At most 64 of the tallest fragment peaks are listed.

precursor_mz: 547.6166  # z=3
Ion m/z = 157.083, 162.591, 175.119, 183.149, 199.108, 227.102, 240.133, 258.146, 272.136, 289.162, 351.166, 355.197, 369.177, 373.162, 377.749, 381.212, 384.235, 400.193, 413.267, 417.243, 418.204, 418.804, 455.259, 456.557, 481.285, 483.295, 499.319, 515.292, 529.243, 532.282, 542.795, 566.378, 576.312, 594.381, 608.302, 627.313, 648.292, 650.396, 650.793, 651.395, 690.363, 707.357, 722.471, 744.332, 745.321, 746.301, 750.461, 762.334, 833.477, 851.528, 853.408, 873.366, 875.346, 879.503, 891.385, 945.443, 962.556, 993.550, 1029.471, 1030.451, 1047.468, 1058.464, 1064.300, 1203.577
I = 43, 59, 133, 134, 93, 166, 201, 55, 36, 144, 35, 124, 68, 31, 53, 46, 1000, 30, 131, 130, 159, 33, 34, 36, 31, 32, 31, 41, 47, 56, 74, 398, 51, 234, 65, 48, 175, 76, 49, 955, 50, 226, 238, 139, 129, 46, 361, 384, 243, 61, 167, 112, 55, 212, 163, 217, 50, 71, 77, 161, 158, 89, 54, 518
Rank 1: RLNPIGVENTEENR - very strong
Precursor error: +0.1 ppm
Intensity explained: 60%
Cleavages seen: 10 of 13
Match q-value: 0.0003
Observed mass: 1639.828 Da
Fragment ions:
* 175.12 = y1
* 289.16 = y2
* 418.20 = y3
* 648.29 = y5
* 762.33 = y6
* 891.39 = y7
* 1047.47 = y9
* 384.24 = b3
* 481.29 = b4
* 594.38 = b5
* 651.40 = b6
* 750.46 = b7
* 879.50 = b8
* 993.55 = b9
* 272.14 = y2-NH3
* 400.19 = y3-H2O
* 529.24 = y4-H2O
* 744.33 = y6-H2O
* 745.32 = y6-NH3
* 373.16 = y6-NH3 2+
* 873.37 = y7-H2O
* 1029.47 = y9-H2O
* 1030.45 = y9-NH3
* 566.38 = a5
* 722.47 = a7

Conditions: Species: Carassius carassius. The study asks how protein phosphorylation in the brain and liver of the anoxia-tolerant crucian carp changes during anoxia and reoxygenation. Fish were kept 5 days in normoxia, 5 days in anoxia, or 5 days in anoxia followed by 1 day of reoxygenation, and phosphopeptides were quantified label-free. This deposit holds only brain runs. Sample conditions: material: brain; extract: phosphopeptides (TiO2 enrichment). The digest was prepared with trypsin. Tandem mass spectra were obtained on Q Exactive.